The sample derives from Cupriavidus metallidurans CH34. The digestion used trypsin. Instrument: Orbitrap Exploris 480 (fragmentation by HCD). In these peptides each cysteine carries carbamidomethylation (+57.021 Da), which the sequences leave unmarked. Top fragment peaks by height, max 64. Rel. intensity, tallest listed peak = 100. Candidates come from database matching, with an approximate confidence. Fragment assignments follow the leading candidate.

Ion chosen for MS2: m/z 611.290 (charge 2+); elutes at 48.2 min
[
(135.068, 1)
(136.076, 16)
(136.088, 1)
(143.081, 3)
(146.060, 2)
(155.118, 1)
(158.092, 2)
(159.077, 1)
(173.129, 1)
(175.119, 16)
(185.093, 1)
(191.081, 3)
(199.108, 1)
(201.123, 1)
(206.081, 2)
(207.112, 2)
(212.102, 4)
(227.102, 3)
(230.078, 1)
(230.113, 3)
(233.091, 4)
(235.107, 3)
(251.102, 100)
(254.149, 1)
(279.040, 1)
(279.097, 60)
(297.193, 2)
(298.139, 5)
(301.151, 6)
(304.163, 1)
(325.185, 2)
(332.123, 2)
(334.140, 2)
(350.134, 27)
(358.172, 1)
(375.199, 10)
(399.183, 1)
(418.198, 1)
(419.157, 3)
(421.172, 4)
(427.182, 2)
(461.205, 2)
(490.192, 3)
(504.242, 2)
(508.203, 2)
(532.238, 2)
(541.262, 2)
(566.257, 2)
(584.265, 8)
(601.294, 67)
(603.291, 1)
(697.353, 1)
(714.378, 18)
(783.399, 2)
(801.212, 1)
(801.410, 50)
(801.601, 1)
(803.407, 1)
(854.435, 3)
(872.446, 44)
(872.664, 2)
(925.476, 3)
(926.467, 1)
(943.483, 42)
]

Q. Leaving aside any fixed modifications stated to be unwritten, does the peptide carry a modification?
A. No modification to report.

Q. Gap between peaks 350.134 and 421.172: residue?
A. Difference 71.038, in line with alanine (A) (residue mass 71.037).

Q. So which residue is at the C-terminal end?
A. Arginine, i.e. R.

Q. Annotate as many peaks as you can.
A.
| m/z | ion |
|---|---|
| 175.119 | y1 +R |
| 304.163 | y2 +E |
| 375.199 | y3 +A |
| 504.242 | y4 +E |
| 601.294 | y5 +P |
| 301.151 | y5^2 |
| 714.378 | y6 +L |
| 801.410 | y7 +S |
| 872.446 | y8 +A |
| 943.483 | y9 +A |
| 279.097 | b2 +DY |
| 350.134 | b3 +A |
| 421.172 | b4 +A |
| 508.203 | b5 +S |
| 158.092 | y1-NH3 |
| 358.172 | y3-NH3 |
| 584.265 | y5-NH3 |
| 697.353 | y6-NH3 |
| 783.399 | y7-H2O |
| 854.435 | y8-H2O |
| 925.476 | y9-H2O |
| 332.123 | b3-H2O |
| 490.192 | b5-H2O |
| 251.102 | a2 |
| 143.081 | internal AA |
| 159.077 | internal AS |
| 173.129 | internal SL-CO |
| 199.108 | internal PE-CO |
| 201.123 | internal SL |
| 207.112 | internal YA-CO |
| 212.102 | internal AAS-H2O |
| 227.102 | internal PE |
| 230.113 | internal AAS |
| 235.107 | internal YA |
| 298.139 | internal PEA |
| 427.182 | internal PEAE |
| 136.076 | Imm-Y |

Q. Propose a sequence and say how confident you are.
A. DYAASLPEAER
Confidence in the match: near certain

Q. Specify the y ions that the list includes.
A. y1, y2, y3, y4, y5, y6, y7, y8 and y9.

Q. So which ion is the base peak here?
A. m/z 251.102 is identified as a2, representing the first 2 residues (DY), charge 1+, minus CO.

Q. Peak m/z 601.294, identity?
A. m/z 601.294 = y5; the last 5 residues (PEAER), charge 1+.

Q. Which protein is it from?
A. Phosphomethylpyrimidine synthase (thiC, Q1LS28), residues 597 to 607.